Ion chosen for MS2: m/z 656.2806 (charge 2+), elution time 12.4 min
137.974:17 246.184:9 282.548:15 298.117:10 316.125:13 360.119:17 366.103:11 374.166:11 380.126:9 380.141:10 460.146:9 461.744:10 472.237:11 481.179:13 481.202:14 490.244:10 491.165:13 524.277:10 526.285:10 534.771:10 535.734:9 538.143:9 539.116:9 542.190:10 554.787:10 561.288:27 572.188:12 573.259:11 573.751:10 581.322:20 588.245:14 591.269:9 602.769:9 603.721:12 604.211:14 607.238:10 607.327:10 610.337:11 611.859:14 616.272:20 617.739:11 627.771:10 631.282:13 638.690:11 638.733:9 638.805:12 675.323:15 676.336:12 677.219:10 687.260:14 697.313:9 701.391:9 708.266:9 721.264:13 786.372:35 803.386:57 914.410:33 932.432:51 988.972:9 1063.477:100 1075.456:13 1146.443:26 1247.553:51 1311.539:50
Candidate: TM(ox)MEQNAEDVK
Match confidence: 90%
Could also be: TMM(ox)EQNAEDVK (confidence 10%)
Modifications: oxidation on M2
Theoretical neutral mass: 1310.5483 Da
Mass error: -1.2 ppm
Explained intensity: 35%
Bond coverage: 7 of 10
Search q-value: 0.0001
Order not shown by the fragments: T1-M2, E8-D9, V10-K11
Marked peaks, assuming the first: y9 (1063.477), y7 (803.386), y8 (932.432), y7-NH3 (786.372), y8-H2O (914.410), y5 (561.288), y6 (675.323), b4-H2O (491.165), y4-H2O (472.237), y4 (490.244), b3 (380.126), y2 (246.184)

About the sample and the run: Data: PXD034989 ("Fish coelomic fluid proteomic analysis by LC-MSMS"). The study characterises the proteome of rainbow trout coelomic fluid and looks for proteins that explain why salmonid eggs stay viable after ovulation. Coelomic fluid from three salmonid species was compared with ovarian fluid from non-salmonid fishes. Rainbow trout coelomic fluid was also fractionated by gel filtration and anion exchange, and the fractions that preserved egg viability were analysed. Whole fluids stacked on NuPAGE gel and in-gel trypsin digested; HPLC fractions digested in solution. nanoLC on Aurora C18 column with 120 min (fluids) or 40 min (fractions) gradient, timsTOF Pro PASEF DDA. Protease for the digest: trypsin. Analysis was carried out on timsTOF Pro.